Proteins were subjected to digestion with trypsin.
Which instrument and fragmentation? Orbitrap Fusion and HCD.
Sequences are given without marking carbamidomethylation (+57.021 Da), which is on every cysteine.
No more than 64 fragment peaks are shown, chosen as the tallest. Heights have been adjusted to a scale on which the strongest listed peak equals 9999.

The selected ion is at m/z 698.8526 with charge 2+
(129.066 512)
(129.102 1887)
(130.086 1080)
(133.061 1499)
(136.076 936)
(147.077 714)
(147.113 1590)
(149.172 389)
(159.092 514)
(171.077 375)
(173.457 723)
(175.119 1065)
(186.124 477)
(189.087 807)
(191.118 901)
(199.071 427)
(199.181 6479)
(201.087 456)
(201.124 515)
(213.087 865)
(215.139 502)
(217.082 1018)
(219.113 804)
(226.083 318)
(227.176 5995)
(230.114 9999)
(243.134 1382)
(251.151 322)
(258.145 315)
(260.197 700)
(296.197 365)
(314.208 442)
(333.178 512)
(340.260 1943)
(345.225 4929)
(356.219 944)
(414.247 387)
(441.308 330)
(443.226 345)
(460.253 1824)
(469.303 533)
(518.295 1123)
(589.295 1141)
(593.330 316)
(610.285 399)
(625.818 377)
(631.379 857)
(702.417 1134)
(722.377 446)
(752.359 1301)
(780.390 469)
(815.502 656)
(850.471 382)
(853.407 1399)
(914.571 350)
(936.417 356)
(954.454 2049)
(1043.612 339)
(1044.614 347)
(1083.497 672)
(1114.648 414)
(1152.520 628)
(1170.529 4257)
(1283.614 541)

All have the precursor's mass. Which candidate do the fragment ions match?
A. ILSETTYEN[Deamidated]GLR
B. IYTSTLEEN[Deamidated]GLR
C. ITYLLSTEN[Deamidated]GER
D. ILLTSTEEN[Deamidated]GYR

Option A: ILSETTYEN[Deamidated]GLR. b and y ions that find a matching peak: 12 for A, 5 for B, 3 for C and 6 for D.

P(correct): 0.99
Labelled peaks: 136.076 [imm(Y)] | 175.119 [y1] | 189.087 [int. SE-CO] | 199.071 [int. SE-H2O] | 199.181 [a2] | 201.124 [int. LS] | 217.082 [int. SE] | 227.176 [b2] | 296.197 [b3-H2O] | 314.208 [b3] | 345.225 [y3] | 443.226 [y4-NH3] | 460.253 [y4] | 589.295 [y5] | 752.359 [y6] | 853.407 [y7] | 954.454 [y8] | 1083.497 [y9] | 1152.520 [y10-H2O] | 1170.529 [y10] | 1283.614 [y11]